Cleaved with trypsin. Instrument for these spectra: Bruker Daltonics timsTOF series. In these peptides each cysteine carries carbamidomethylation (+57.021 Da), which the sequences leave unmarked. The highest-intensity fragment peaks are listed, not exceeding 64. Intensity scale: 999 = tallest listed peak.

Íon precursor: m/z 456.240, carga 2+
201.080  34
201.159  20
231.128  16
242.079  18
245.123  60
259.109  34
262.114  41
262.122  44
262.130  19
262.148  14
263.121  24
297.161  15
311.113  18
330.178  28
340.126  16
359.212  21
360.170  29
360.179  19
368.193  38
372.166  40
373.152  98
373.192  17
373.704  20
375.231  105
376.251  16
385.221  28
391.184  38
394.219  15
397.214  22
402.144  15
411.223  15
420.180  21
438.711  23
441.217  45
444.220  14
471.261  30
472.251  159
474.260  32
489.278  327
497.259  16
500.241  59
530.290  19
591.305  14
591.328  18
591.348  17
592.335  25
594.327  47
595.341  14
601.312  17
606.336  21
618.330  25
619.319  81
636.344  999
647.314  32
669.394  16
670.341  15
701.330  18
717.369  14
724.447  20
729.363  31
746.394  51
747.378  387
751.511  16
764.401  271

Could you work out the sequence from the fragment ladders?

The precursor ion at m/z 456.240 carries charge 2+, so its neutral mass is 910.465 Da.

y series | from C-terminus | start H2O + H+ (19.018):
y2 262.148: +243.130 = perhaps D + K, or R + S (order unknown)
y3 375.231: +113.083 = L/I
y4 489.278: +114.047 = N
y5 636.344: +147.066 = F
y6 764.401: +128.057 = Q
From the last y ion up to MH+: 147.07 = F

Together the steps give FQFNL[243.130 Da], with each open stretch written as its mass. Each L may be isoleucine.

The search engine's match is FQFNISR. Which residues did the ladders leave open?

SR accounts for the 243.130 gap (calc. 243.133).
Total: 910.466 Da calculated, 910.465 Da from the precursor.

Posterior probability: 0.99
Labelled peaks: 245.123 is y2-NH3, 259.109 is b2-NH3, 262.148 is y2, 373.704 is y6-H2O(2+), 375.231 is y3, 471.261 is y4-H2O, 472.251 is y4-NH3, 489.278 is y4, 618.330 is y5-H2O, 619.319 is y5-NH3, 636.344 is y5, 746.394 is y6-H2O, 747.378 is y6-NH3, 764.401 is y6